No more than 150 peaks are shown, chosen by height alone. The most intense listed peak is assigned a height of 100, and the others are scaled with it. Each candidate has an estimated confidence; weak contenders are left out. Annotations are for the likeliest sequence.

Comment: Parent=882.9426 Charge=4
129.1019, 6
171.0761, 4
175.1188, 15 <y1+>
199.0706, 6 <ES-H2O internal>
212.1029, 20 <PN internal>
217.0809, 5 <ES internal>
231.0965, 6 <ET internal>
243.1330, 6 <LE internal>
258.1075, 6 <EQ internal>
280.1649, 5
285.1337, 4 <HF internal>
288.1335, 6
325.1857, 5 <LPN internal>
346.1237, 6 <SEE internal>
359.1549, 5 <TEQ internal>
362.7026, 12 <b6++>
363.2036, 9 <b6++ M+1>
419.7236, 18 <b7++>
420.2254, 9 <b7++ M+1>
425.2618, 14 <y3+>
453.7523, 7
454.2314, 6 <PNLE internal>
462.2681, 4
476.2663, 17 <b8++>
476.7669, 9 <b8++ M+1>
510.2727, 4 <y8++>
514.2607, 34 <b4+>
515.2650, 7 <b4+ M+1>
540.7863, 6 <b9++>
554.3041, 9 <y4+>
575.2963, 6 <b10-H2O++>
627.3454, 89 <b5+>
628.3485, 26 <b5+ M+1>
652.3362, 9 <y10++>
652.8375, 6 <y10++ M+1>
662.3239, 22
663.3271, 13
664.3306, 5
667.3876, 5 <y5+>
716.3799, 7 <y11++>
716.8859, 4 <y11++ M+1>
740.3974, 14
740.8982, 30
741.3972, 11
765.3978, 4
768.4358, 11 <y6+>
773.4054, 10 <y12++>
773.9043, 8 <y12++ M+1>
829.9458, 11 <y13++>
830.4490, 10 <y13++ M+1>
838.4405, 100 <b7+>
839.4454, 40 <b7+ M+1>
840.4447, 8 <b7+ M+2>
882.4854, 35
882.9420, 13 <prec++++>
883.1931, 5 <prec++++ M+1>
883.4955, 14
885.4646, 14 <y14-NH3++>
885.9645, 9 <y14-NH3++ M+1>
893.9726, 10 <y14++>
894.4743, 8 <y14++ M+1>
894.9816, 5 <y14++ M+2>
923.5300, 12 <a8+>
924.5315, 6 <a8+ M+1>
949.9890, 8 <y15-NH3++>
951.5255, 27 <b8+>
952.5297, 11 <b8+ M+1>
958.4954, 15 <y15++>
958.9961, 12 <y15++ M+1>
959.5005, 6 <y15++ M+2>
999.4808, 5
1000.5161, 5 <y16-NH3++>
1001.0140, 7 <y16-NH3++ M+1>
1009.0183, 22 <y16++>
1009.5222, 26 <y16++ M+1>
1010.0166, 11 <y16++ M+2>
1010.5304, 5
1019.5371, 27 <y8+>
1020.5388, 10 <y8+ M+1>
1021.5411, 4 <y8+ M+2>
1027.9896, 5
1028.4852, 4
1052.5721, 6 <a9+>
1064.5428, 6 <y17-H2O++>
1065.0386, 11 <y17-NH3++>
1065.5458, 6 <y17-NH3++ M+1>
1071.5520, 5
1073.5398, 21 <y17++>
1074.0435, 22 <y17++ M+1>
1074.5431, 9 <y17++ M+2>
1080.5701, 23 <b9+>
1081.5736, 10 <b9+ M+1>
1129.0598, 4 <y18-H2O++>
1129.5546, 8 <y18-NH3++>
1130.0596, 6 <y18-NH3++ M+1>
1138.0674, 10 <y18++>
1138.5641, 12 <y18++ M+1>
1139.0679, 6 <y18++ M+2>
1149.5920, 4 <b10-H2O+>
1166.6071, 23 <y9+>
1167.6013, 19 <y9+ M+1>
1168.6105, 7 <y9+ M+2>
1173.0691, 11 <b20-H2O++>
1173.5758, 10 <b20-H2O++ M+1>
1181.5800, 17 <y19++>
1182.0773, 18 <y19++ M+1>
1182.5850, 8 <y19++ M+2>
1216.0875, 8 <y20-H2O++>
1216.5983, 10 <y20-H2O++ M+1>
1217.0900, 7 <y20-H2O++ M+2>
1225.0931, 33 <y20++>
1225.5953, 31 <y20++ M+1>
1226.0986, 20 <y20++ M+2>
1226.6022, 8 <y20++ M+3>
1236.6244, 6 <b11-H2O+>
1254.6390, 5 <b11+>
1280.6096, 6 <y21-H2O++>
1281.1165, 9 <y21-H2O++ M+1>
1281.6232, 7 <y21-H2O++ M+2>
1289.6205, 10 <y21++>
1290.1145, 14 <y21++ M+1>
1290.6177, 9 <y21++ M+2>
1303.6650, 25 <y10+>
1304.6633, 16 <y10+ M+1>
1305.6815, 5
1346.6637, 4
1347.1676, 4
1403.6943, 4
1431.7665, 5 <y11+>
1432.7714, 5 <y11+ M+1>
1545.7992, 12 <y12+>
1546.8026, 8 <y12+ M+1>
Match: IREDLPNLESSEETEQINKHFHNTLEHLR, 99%
Mass error: +0.6 ppm; Share of listed intensity explained: 86%; Protein: Vacuolar protein sorting-associated protein 35 (VPS35, Q96QK1); Species: Homo sapiens; Measured neutral mass: 3527.741 Da; Order not fixed by the main ion series: I1-D4, H22-N23, H27-L28

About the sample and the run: The sample is from Homo sapiens. The sample: clinical group: histologically normal; time: fetal; material: ovary; extract: basic reversed-phase peptide fractionation; method: basic reversed-phase fractionation, LTQ Orbitrap Elite; fraction: 22. Digestion was done with trypsin. The method of fragmentation was HCD.